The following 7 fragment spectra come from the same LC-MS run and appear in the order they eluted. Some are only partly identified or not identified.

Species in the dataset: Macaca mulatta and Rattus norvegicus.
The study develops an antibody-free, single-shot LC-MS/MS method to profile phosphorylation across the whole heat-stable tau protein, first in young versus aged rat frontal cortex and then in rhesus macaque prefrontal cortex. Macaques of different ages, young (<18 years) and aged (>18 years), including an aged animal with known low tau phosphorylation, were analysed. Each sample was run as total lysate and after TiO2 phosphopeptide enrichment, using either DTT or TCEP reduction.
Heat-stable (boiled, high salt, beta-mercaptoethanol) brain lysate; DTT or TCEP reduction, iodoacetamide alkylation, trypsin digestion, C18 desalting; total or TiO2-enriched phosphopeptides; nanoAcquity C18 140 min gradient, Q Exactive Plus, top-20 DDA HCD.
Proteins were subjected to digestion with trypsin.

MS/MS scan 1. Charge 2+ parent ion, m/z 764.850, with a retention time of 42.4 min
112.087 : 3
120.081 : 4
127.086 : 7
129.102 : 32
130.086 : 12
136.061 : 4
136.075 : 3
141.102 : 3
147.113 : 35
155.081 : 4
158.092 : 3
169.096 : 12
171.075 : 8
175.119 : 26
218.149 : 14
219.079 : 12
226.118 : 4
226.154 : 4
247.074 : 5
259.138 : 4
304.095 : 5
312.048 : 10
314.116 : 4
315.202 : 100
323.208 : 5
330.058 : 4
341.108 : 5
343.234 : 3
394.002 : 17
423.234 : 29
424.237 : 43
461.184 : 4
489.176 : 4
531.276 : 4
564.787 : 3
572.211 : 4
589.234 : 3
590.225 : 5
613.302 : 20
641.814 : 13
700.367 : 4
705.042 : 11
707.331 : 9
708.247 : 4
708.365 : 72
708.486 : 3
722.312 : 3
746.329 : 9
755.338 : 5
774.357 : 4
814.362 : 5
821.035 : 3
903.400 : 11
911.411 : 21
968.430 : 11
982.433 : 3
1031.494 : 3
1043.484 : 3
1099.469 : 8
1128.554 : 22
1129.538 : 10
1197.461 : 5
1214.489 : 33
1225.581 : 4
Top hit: DMGPPKENETDPAK (favoured)
Explained peaks:
112.087 : 3 [none]
120.081 : 4 [none]
127.086 : 7 [int(GP-CO)]
129.102 : 32 [y1-H2O]
130.086 : 12 [y1-NH3]
136.061 : 4 [none]
136.075 : 3 [none]
141.102 : 3 [int(PA-CO)]
147.113 : 35 [y1]
155.081 : 4 [int(GP)]
158.092 : 3 [none]
169.096 : 12 [int(PA)]
171.075 : 8 [none]
175.119 : 26 [none]
218.149 : 14 [y2]
219.079 : 12 [a2]
226.118 : 4 [none]
226.154 : 4 [int(PK)]
247.074 : 5 [b2]
259.138 : 4 [none]
304.095 : 5 [b3]
312.048 : 10 [none]
314.116 : 4 [none]
315.202 : 100 [y3]
323.208 : 5 [int(PPK)]
330.058 : 4 [none]
341.108 : 5 [none]
343.234 : 3 [none]
394.002 : 17 [none]
423.234 : 29 [none]
424.237 : 43 [none]
461.184 : 4 [none]
489.176 : 4 [none]
531.276 : 4 [y5]
564.787 : 3 [y10++]
572.211 : 4 [none]
589.234 : 3 [none]
590.225 : 5 [none]
613.302 : 20 [y11++]
641.814 : 13 [y12++]
700.367 : 4 [none]
705.042 : 11 [none]
707.331 : 9 [y13++]
708.247 : 4 [none]
708.365 : 72 [none]
708.486 : 3 [none]
722.312 : 3 [none]
746.329 : 9 [none]
755.338 : 5 [b7]
774.357 : 4 [y7]
814.362 : 5 [none]
821.035 : 3 [none]
903.400 : 11 [y8]
911.411 : 21 [none]
968.430 : 11 [none]
982.433 : 3 [none]
1031.494 : 3 [y9]
1043.484 : 3 [none]
1099.469 : 8 [b10]
1128.554 : 22 [y10]
1129.538 : 10 [none]
1197.461 : 5 [b11-NH3]
1214.489 : 33 [b11]
1225.581 : 4 [none]

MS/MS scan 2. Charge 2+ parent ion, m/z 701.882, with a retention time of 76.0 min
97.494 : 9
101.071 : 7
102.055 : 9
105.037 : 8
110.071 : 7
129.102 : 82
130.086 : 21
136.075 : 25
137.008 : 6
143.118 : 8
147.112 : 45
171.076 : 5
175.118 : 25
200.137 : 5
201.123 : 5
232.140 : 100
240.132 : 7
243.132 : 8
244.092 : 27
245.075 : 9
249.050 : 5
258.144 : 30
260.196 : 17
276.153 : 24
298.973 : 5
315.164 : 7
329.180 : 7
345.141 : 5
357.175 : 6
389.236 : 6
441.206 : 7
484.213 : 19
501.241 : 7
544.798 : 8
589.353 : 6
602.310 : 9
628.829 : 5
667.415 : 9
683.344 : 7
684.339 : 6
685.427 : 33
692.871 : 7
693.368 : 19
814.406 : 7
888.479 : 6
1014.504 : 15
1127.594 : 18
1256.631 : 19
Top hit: KAN(deam)DRLDTVIEK (secure)
Explained peaks:
97.494 : 9 [none]
101.071 : 7 [none]
102.055 : 9 [E immonium]
105.037 : 8 [none]
110.071 : 7 [none]
129.102 : 82 [y1-H2O]
130.086 : 21 [y1-NH3]
136.075 : 25 [none]
137.008 : 6 [none]
143.118 : 8 [none]
147.112 : 45 [y1]
171.076 : 5 [none]
175.118 : 25 [none]
200.137 : 5 [b2]
201.123 : 5 [none]
232.140 : 100 [none]
240.132 : 7 [none]
243.132 : 8 [none]
244.092 : 27 [none]
245.075 : 9 [none]
249.050 : 5 [none]
258.144 : 30 [y2-H2O]
260.196 : 17 [none]
276.153 : 24 [y2]
298.973 : 5 [none]
315.164 : 7 [b3]
329.180 : 7 [none]
345.141 : 5 [none]
357.175 : 6 [none]
389.236 : 6 [y3]
441.206 : 7 [none]
484.213 : 19 [none]
501.241 : 7 [none]
544.798 : 8 [y9++]
589.353 : 6 [y5]
602.310 : 9 [y10++]
628.829 : 5 [b11++]
667.415 : 9 [none]
683.344 : 7 [none]
684.339 : 6 [none]
685.427 : 33 [none]
692.871 : 7 [prec-H2O++]
693.368 : 19 [prec-NH3++]
814.406 : 7 [b7]
888.479 : 6 [none]
1014.504 : 15 [b9]
1127.594 : 18 [b10]
1256.631 : 19 [b11]

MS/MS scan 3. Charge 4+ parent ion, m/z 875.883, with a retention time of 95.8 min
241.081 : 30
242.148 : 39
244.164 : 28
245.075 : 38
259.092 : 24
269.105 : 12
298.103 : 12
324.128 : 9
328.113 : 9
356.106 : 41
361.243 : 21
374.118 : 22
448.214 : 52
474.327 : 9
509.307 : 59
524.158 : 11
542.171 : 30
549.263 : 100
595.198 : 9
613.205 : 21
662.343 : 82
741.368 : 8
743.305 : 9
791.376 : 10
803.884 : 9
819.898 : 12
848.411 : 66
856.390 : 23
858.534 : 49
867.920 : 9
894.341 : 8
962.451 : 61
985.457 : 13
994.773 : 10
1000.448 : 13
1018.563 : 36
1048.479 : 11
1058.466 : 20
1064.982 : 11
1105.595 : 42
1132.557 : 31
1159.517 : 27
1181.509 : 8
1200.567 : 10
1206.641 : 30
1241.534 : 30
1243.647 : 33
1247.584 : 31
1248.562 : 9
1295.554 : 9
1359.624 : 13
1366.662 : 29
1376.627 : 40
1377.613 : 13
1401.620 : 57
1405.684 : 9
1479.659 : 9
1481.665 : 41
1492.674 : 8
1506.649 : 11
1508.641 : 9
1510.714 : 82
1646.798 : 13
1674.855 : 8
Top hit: EDEEGAFGEHGSQGTYSNTKEN(deam)GINGELTSADR (probable)
Explained peaks:
241.081 : 30 [int(EE-H2O)]
242.148 : 39 [none]
244.164 : 28 [none]
245.075 : 38 [b2]
259.092 : 24 [int(EE)]
269.105 : 12 [none]
298.103 : 12 [none]
324.128 : 9 [int(GEH)]
328.113 : 9 [none]
356.106 : 41 [b3-H2O]
361.243 : 21 [none]
374.118 : 22 [b3]
448.214 : 52 [y4]
474.327 : 9 [none]
509.307 : 59 [none]
524.158 : 11 [none]
542.171 : 30 [b5-H2O]
549.263 : 100 [y5]
595.198 : 9 [none]
613.205 : 21 [b6-H2O]
662.343 : 82 [y6]
741.368 : 8 [none]
743.305 : 9 [none]
791.376 : 10 [none]
803.884 : 9 [none]
819.898 : 12 [none]
848.411 : 66 [y8]
856.390 : 23 [none]
858.534 : 49 [none]
867.920 : 9 [none]
894.341 : 8 [none]
962.451 : 61 [y9]
985.457 : 13 [y18++]
994.773 : 10 [none]
1000.448 : 13 [none]
1018.563 : 36 [none]
1048.479 : 11 [none]
1058.466 : 20 [none]
1064.982 : 11 [none]
1105.595 : 42 [none]
1132.557 : 31 [y11]
1159.517 : 27 [none]
1181.509 : 8 [none]
1200.567 : 10 [none]
1206.641 : 30 [none]
1241.534 : 30 [none]
1243.647 : 33 [none]
1247.584 : 31 [y12]
1248.562 : 9 [none]
1295.554 : 9 [none]
1359.624 : 13 [none]
1366.662 : 29 [none]
1376.627 : 40 [y13]
1377.613 : 13 [none]
1401.620 : 57 [none]
1405.684 : 9 [none]
1479.659 : 9 [none]
1481.665 : 41 [none]
1492.674 : 8 [none]
1506.649 : 11 [none]
1508.641 : 9 [none]
1510.714 : 82 [none]
1646.798 : 13 [none]
1674.855 : 8 [none]

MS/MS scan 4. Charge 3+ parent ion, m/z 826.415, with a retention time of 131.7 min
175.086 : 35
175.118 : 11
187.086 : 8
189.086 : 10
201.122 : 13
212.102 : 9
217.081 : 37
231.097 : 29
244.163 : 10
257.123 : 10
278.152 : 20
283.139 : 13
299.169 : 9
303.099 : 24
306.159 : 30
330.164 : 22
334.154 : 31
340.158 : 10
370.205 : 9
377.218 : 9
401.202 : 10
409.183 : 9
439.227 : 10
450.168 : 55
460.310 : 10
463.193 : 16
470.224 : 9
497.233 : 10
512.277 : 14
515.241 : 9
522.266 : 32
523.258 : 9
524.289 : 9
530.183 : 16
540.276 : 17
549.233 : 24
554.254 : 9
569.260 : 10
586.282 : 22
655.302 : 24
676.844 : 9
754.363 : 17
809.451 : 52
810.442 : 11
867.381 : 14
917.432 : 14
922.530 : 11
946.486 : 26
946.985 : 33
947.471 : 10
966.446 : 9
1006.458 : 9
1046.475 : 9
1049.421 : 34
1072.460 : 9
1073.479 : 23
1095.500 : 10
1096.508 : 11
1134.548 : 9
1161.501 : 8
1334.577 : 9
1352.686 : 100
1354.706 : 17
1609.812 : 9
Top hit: SEIANAPGGAGSLPCTELPHDLSLK (probable)
Explained peaks:
175.086 : 35 [none]
175.118 : 11 [none]
187.086 : 8 [none]
189.086 : 10 [a2]
201.122 : 13 [none]
212.102 : 9 [int(PGG)]
217.081 : 37 [b2]
231.097 : 29 [none]
244.163 : 10 [none]
257.123 : 10 [int(ANA)]
278.152 : 20 [none]
283.139 : 13 [int(NAP)]
299.169 : 9 [int(IAN)]
303.099 : 24 [none]
306.159 : 30 [none]
330.164 : 22 [b3]
334.154 : 31 [none]
340.158 : 10 [int(NAPG)]
370.205 : 9 [int(IANA)]
377.218 : 9 [none]
401.202 : 10 [b4]
409.183 : 9 [none]
439.227 : 10 [none]
450.168 : 55 [none]
460.310 : 10 [y4]
463.193 : 16 [none]
470.224 : 9 [none]
497.233 : 10 [b5-H2O]
512.277 : 14 [none]
515.241 : 9 [b5]
522.266 : 32 [none]
523.258 : 9 [none]
524.289 : 9 [none]
530.183 : 16 [none]
540.276 : 17 [none]
549.233 : 24 [none]
554.254 : 9 [none]
569.260 : 10 [b6-NH3]
586.282 : 22 [b6]
655.302 : 24 [none]
676.844 : 9 [y12++]
754.363 : 17 [none]
809.451 : 52 [y7]
810.442 : 11 [none]
867.381 : 14 [none]
917.432 : 14 [none]
922.530 : 11 [y8]
946.486 : 26 [y19++]
946.985 : 33 [y19++ M+1]
947.471 : 10 [none]
966.446 : 9 [none]
1006.458 : 9 [none]
1046.475 : 9 [none]
1049.421 : 34 [none]
1072.460 : 9 [none]
1073.479 : 23 [none]
1095.500 : 10 [none]
1096.508 : 11 [none]
1134.548 : 9 [none]
1161.501 : 8 [none]
1334.577 : 9 [none]
1352.686 : 100 [y12]
1354.706 : 17 [none]
1609.812 : 9 [y15]

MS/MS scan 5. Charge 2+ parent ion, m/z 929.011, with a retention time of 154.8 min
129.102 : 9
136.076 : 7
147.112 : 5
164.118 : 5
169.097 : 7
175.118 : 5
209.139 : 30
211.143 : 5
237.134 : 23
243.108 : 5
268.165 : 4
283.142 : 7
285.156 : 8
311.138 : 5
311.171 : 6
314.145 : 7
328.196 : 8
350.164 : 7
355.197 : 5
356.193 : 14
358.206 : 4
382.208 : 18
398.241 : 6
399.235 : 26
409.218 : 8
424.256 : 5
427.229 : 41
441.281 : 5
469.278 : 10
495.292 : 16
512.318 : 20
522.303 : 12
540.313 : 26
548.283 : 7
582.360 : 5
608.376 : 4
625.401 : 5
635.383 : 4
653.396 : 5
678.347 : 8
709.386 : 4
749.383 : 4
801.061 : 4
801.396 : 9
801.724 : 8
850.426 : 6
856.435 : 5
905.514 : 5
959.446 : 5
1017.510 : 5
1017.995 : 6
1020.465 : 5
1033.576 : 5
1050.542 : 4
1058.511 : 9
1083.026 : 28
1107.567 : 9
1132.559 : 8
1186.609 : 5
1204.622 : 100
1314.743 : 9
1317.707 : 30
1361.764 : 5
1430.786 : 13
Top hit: AAGGGLILPGSLTASLECVK (secure)
Explained peaks:
129.102 : 9 [y1-H2O]
136.076 : 7 [none]
147.112 : 5 [y1]
164.118 : 5 [none]
169.097 : 7 [none]
175.118 : 5 [none]
209.139 : 30 [none]
211.143 : 5 [int(LP)]
237.134 : 23 [none]
243.108 : 5 [int(AGGG)]
268.165 : 4 [int(LPG)]
283.142 : 7 [none]
285.156 : 8 [int(GGGL)]
311.138 : 5 [none]
311.171 : 6 [none]
314.145 : 7 [b5]
328.196 : 8 [none]
350.164 : 7 [none]
355.197 : 5 [int(LPGS)]
356.193 : 14 [none]
358.206 : 4 [none]
382.208 : 18 [none]
398.241 : 6 [none]
399.235 : 26 [a6]
409.218 : 8 [b6-H2O]
424.256 : 5 [none]
427.229 : 41 [b6]
441.281 : 5 [none]
469.278 : 10 [none]
495.292 : 16 [none]
512.318 : 20 [a7]
522.303 : 12 [b7-H2O]
540.313 : 26 [b7]
548.283 : 7 [none]
582.360 : 5 [none]
608.376 : 4 [none]
625.401 : 5 [a8]
635.383 : 4 [b8-H2O]
653.396 : 5 [b8]
678.347 : 8 [y6]
709.386 : 4 [none]
749.383 : 4 [y7]
801.061 : 4 [none]
801.396 : 9 [none]
801.724 : 8 [none]
850.426 : 6 [y8]
856.435 : 5 [none]
905.514 : 5 [none]
959.446 : 5 [none]
1017.510 : 5 [none]
1017.995 : 6 [none]
1020.465 : 5 [none]
1033.576 : 5 [none]
1050.542 : 4 [y10]
1058.511 : 9 [none]
1083.026 : 28 [none]
1107.567 : 9 [y11]
1132.559 : 8 [none]
1186.609 : 5 [y12-H2O]
1204.622 : 100 [y12]
1314.743 : 9 [none]
1317.707 : 30 [y13]
1361.764 : 5 [b16-H2O]
1430.786 : 13 [y14]

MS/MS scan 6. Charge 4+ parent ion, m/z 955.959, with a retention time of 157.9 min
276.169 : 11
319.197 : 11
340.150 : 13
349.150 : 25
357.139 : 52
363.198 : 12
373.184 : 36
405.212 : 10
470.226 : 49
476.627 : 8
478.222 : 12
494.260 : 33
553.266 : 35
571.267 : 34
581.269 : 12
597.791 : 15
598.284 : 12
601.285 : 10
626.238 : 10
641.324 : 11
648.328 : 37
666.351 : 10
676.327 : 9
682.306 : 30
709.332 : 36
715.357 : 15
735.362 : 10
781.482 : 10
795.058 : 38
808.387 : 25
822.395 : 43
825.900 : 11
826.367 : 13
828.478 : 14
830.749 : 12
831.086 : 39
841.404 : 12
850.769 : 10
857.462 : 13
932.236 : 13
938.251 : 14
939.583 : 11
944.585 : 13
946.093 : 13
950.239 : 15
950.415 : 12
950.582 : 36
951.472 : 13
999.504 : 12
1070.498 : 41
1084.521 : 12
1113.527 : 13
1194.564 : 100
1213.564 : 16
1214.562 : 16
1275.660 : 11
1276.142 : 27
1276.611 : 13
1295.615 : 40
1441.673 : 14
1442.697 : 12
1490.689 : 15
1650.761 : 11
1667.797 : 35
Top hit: GQYYGGSLPNVNQIGSGTMDLPFQTPFQSSGLDTSR at M+1 (favoured)
Explained peaks:
276.169 : 11 [none]
319.197 : 11 [none]
340.150 : 13 [none]
349.150 : 25 [b3]
357.139 : 52 [none]
363.198 : 12 [y3]
373.184 : 36 [int(PFQ)]
405.212 : 10 [none]
470.226 : 49 [none]
476.627 : 8 [none]
478.222 : 12 [y4]
494.260 : 33 [none]
553.266 : 35 [none]
571.267 : 34 [none]
581.269 : 12 [none]
597.791 : 15 [y11++]
598.284 : 12 [none]
601.285 : 10 [none]
626.238 : 10 [none]
641.324 : 11 [none]
648.328 : 37 [y6]
666.351 : 10 [int(PNVNQI)]
676.327 : 9 [none]
682.306 : 30 [none]
709.332 : 36 [none]
715.357 : 15 [none]
735.362 : 10 [y7]
781.482 : 10 [none]
795.058 : 38 [none]
808.387 : 25 [none]
822.395 : 43 [y8]
825.900 : 11 [y15-NH3++]
826.367 : 13 [b8]
828.478 : 14 [none]
830.749 : 12 [none]
831.086 : 39 [none]
841.404 : 12 [none]
850.769 : 10 [none]
857.462 : 13 [none]
932.236 : 13 [none]
938.251 : 14 [none]
939.583 : 11 [none]
944.585 : 13 [none]
946.093 : 13 [none]
950.239 : 15 [none]
950.415 : 12 [none]
950.582 : 36 [none]
951.472 : 13 [none]
999.504 : 12 [none]
1070.498 : 41 [none]
1084.521 : 12 [none]
1113.527 : 13 [none]
1194.564 : 100 [y11]
1213.564 : 16 [none]
1214.562 : 16 [none]
1275.660 : 11 [none]
1276.142 : 27 [none]
1276.611 : 13 [y24-H2O++]
1295.615 : 40 [y12]
1441.673 : 14 [none]
1442.697 : 12 [none]
1490.689 : 15 [none]
1650.761 : 11 [y15-NH3]
1667.797 : 35 [y15]

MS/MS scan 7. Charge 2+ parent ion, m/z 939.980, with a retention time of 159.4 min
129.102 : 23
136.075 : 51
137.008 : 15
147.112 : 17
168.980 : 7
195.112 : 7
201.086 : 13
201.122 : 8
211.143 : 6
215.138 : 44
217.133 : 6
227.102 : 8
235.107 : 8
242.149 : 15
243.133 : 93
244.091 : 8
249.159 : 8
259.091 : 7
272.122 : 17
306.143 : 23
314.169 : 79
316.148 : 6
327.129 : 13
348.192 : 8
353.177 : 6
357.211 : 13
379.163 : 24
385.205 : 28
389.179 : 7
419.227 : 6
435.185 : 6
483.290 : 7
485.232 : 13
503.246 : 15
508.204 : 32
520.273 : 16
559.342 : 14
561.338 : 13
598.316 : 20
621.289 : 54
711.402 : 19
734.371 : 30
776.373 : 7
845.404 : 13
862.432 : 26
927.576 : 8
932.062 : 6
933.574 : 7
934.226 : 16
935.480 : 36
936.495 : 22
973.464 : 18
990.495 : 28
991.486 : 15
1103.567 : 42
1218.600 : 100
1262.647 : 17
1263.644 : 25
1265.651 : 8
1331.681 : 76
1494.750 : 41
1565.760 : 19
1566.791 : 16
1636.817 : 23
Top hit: LEAAYLDLQQILECEK (secure)
Explained peaks:
129.102 : 23 [y1-H2O]
136.075 : 51 [Y immonium]
137.008 : 15 [none]
147.112 : 17 [y1]
168.980 : 7 [none]
195.112 : 7 [none]
201.086 : 13 [int(EA)]
201.122 : 8 [none]
211.143 : 6 [none]
215.138 : 44 [a2]
217.133 : 6 [none]
227.102 : 8 [none]
235.107 : 8 [int(AY)]
242.149 : 15 [int(LQ)]
243.133 : 93 [b2]
244.091 : 8 [none]
249.159 : 8 [none]
259.091 : 7 [none]
272.122 : 17 [int(EAA)]
306.143 : 23 [int(AAY)]
314.169 : 79 [b3]
316.148 : 6 [none]
327.129 : 13 [none]
348.192 : 8 [int(AYL)]
353.177 : 6 [none]
357.211 : 13 [a4]
379.163 : 24 [y3]
385.205 : 28 [b4]
389.179 : 7 [none]
419.227 : 6 [int(AAYL)]
435.185 : 6 [int(EAAY)]
483.290 : 7 [int(LQQI)]
485.232 : 13 [int(DLQQ)]
503.246 : 15 [none]
508.204 : 32 [y4]
520.273 : 16 [none]
559.342 : 14 [none]
561.338 : 13 [none]
598.316 : 20 [none]
621.289 : 54 [y5]
711.402 : 19 [none]
734.371 : 30 [y6]
776.373 : 7 [b7]
845.404 : 13 [y7-NH3]
862.432 : 26 [y7]
927.576 : 8 [none]
932.062 : 6 [none]
933.574 : 7 [none]
934.226 : 16 [none]
935.480 : 36 [none]
936.495 : 22 [none]
973.464 : 18 [y8-NH3]
990.495 : 28 [y8]
991.486 : 15 [none]
1103.567 : 42 [y9]
1218.600 : 100 [y10]
1262.647 : 17 [none]
1263.644 : 25 [none]
1265.651 : 8 [none]
1331.681 : 76 [y11]
1494.750 : 41 [y12]
1565.760 : 19 [y13]
1566.791 : 16 [none]
1636.817 : 23 [y14]